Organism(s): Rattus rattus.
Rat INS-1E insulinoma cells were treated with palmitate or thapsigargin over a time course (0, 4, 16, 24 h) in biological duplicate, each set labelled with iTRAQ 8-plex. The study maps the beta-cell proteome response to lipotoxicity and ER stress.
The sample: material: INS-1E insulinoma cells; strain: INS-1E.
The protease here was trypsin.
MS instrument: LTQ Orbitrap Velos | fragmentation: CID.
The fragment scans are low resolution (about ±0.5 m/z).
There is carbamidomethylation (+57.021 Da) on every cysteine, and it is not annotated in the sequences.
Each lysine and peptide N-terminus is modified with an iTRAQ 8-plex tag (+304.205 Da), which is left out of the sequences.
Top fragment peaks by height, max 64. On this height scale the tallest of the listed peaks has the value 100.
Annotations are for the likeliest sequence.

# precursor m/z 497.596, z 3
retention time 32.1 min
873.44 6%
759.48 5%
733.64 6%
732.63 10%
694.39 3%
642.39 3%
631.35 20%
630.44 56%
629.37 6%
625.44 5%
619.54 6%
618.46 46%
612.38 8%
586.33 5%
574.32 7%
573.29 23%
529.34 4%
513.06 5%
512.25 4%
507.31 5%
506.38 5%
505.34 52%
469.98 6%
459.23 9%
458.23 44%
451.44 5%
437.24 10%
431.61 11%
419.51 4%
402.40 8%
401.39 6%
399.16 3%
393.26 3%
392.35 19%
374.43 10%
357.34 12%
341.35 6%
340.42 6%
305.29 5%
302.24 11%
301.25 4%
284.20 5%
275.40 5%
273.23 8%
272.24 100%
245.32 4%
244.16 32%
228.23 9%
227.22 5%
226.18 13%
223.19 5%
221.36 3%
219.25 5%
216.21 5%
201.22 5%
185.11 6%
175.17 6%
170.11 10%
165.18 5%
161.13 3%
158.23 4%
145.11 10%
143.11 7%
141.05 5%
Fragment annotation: 175.17 y1 | 272.24 y2 | 401.39 y3 | 458.23 y4 | 573.29 y5 | 630.44 y6 | 759.48 y7 | 873.44 y8 | 437.24 y8^2 | 392.35 b1 | 505.34 b2 | 618.46 b3 | 732.63 b4 | 431.61 b5^2 | 393.26 b1 isotope | 459.23 y4 isotope | 506.38 b2 isotope | 574.32 y5 isotope | 619.54 b3 isotope | 631.35 y6 isotope | 733.64 b4 isotope
Potential peptides:
1. SLLNEGDGEPR (confidence 0.99)
Modifications: only the fixed ones
Elemental formula: C55[13C]7H103N18[15N]O23
Matched intensity: 61%
Observed mass: 1489.766 Da